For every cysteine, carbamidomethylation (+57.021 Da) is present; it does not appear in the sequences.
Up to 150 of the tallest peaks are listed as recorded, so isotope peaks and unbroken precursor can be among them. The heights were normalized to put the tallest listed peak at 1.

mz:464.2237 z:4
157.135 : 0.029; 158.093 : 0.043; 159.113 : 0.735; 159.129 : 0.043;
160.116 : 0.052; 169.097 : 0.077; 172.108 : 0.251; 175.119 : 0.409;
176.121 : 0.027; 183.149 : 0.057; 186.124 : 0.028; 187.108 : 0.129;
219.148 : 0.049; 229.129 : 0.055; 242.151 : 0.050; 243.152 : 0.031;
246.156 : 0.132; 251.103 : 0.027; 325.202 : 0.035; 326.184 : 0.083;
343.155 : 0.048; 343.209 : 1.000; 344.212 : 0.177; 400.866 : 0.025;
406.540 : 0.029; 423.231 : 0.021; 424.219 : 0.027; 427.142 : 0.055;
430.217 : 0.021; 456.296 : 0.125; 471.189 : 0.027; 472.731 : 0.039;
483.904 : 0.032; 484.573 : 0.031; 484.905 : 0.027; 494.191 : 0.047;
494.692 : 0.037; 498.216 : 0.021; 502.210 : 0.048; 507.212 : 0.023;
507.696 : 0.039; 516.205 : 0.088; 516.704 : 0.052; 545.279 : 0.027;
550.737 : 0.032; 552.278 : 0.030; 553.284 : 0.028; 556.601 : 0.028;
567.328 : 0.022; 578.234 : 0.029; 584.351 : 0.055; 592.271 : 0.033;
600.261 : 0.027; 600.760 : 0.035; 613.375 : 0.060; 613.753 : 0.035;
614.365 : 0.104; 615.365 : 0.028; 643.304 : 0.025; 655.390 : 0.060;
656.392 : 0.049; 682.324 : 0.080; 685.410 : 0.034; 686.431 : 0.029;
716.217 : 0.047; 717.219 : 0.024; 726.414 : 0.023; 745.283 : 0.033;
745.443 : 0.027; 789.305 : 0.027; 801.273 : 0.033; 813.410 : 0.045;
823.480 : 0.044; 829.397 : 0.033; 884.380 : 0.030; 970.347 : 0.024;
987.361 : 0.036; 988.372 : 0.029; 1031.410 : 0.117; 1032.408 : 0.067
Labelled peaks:
- 175.119: y1 +R
- 246.156: y2 +A
- 343.209: y3 +P
- 172.108: y3^2
- 456.296: y4 +I
- 584.351: y5 +Q
- 655.390: y6 +A
- 823.480: y8 +PA
- 187.108: b2 +SV
- 427.142: b4 +TD(al)
- 789.305: b7 +YAQ
- 1031.410: b9 +QN
- 158.093: y1-NH3
- 229.129: y2-NH3
- 326.184: y3-NH3
- 567.328: y5-NH3
- 169.097: b2-H2O
- 159.113: a2
- 242.151: QI internal
- 160.116: a2+i
- 176.121: y1+i
- 344.212: y3+i
- 656.392: y6+i
- 1032.408: b9+i
Peptide call: SVTDYAQQNPAAQIPAR, carrying an aluminium ion in place of three protons (+23.958 Da) at an undetermined site
Match confidence: high
Protein match: Isoform 6 of Unconventional myosin-VI (MYO6, Q9UM54-6); Organism: Homo sapiens; Precursor neutral mass: 1852.866 Da

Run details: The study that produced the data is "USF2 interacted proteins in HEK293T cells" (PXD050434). The biological source of the sample is Homo sapiens. Experimental condition: strain: HEK293T; material: cells; genotype: overexpression of GFP-USF2; treatment: GFP-Trap pull-down (bait GFP-USF2); extract: GFP-Trap eluate. Cleaved with trypsin. Acquired on Orbitrap Exploris 240 with HCD.